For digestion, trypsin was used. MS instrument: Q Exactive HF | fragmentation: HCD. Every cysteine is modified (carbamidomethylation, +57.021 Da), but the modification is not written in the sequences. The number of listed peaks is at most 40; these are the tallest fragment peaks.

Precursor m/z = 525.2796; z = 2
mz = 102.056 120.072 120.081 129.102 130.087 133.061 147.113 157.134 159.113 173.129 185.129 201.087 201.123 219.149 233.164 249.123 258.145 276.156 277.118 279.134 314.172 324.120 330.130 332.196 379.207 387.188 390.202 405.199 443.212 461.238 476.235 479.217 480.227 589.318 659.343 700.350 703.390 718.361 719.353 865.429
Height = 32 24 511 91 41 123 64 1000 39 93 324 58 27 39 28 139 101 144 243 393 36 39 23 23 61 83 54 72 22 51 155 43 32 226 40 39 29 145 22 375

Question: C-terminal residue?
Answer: Lysine, i.e. K.

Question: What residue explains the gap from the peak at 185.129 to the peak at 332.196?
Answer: Between the peaks lies a gap of 147.067, matching phenylalanine (F), for which the residue mass is 147.068.

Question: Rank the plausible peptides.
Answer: {"AIFEIAEEK": 0.99}

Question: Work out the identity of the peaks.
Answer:
  102.056 imm(E)
  120.081 imm(F)
  129.102 y1-18
  130.087 y1-17
  147.113 y1
  157.134 a2
  185.129 b2
  201.087 AE internal
  249.123 FE-28 internal
  258.145 y2-18
  276.156 y2
  277.118 FE internal
  314.172 EIA internal
  330.130 AEE internal
  332.196 b3
  387.188 y3-18
  390.202 IFE internal
  405.199 y3
  443.212 EIAE internal
  461.238 b4
  476.235 y4
  589.318 y5
  700.350 y6-18
  718.361 y6
  865.429 y7

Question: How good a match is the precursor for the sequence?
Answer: The calculated m/z is 525.2793, so the error is +0.5 ppm.

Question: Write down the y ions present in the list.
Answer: y1, y2, y3, y4, y5, y6 and y7.